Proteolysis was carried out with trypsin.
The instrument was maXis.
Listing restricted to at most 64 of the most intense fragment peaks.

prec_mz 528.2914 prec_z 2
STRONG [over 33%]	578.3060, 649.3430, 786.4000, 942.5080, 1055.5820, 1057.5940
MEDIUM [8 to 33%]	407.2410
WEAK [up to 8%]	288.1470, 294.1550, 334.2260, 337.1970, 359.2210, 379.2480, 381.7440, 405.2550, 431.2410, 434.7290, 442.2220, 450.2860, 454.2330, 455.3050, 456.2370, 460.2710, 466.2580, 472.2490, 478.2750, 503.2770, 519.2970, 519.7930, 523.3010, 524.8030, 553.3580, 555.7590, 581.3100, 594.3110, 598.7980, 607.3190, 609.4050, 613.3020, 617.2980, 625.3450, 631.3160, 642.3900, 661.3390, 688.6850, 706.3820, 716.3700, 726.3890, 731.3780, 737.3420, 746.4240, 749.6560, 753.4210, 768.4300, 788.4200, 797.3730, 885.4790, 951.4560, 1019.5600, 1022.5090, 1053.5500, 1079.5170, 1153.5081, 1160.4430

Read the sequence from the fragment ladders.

Precursor at m/z 528.2914 and 2+, hence neutral mass 1054.568 Da.

Here is the y series, read from the C-terminus and starting from water plus a proton (19.018):
y ion 431.2410: +412.2232 = a stretch of undetermined residues
y ion 578.3060: +147.0650 = F
y ion 649.3430: +71.0370 = A
y ion 786.4000: +137.0570 = H
y ion 885.4790: +99.0790 = V
y ion 942.5080: +57.0290 = G
The gap from the last y ion to the whole peptide (MH+) is 113.07, which corresponds to L/I

Reading the b ions from the N-terminus, with a proton (1.007) as the start:
b ion 407.2410: +406.2337 = a stretch of undetermined residues
b ion 478.2750: +71.0340 = A
b ion 625.3450: +147.0700 = F
The whole peptide (MH+ - H2O) lies 412.22 above the last b ion, matching a stretch of undetermined residues

Putting the steps together: LGVHAF[gap 412.2232]. This is not a full sequence. L = Leu or Ile.

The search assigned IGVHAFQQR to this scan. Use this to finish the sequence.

412.2232: QQR, 412.218 by calculation
Whole peptide: calculated 1054.567 Da, measured 1054.568.

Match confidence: firm
Ion assignments: [(786.4000, "y6"), (649.3430, "y5"), (1055.5820, "precursor"), (942.5080, "y8"), (578.3060, "y4"), (407.2410, "b4"), (885.4790, "y7"), (431.2410, "y3"), (379.2480, "a4"), (294.1550, "int GVH"), (478.2750, "b5"), (450.2860, "a5"), (625.3450, "b6"), (434.7290, "y7-NH3(2+)"), (460.2710, "b5-H2O")]